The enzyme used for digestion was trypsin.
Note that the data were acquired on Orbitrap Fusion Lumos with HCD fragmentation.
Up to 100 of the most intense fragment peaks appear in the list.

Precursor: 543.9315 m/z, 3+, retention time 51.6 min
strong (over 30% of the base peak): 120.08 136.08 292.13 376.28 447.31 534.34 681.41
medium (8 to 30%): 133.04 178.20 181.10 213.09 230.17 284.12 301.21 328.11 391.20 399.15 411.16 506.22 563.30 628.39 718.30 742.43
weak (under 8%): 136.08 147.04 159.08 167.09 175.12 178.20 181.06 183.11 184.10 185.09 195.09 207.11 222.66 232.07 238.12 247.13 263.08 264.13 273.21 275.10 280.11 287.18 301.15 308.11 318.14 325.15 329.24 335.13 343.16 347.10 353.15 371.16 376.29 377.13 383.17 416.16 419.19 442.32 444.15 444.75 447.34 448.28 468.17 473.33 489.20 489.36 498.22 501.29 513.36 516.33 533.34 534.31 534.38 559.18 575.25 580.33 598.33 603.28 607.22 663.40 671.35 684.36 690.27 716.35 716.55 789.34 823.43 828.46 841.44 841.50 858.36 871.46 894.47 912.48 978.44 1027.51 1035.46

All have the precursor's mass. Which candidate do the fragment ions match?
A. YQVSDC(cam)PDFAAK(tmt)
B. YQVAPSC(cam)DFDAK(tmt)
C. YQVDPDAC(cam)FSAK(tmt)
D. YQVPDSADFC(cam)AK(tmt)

Best fit: C

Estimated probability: 99%
Peaks accounted for: 120.08 -> imm F, 133.04 -> imm C(cam), 136.08 -> imm Y, 159.08 -> internal-SA, 185.09 -> internal-DP-CO, 213.09 -> internal-DP, 230.17 -> tag ion, 232.07 -> internal-AC(cam), 264.13 -> a2, 275.10 -> b2-NH3, 280.11 -> internal-C(cam)F-CO, 284.12 -> internal-PDA, 292.13 -> b2, 308.11 -> internal-C(cam)F, 328.11 -> internal-DPD, 343.16 -> internal-QVD, 347.10 -> internal-DAC(cam), 376.28 -> y1, 391.20 -> b3, 399.15 -> internal-DPDA, 444.15 -> internal-PDAC(cam), 447.31 -> y2, 489.20 -> b4-NH3, 506.22 -> b4, 516.33 -> y3-H2O, 534.34 -> y3, 603.28 -> b5, 663.40 -> y4-H2O, 681.41 -> y4, 718.30 -> b6, 789.34 -> b7, 823.43 -> y5-H2O, 841.44 -> y5, 894.47 -> y6-H2O, 912.48 -> y6, 1027.51 -> y7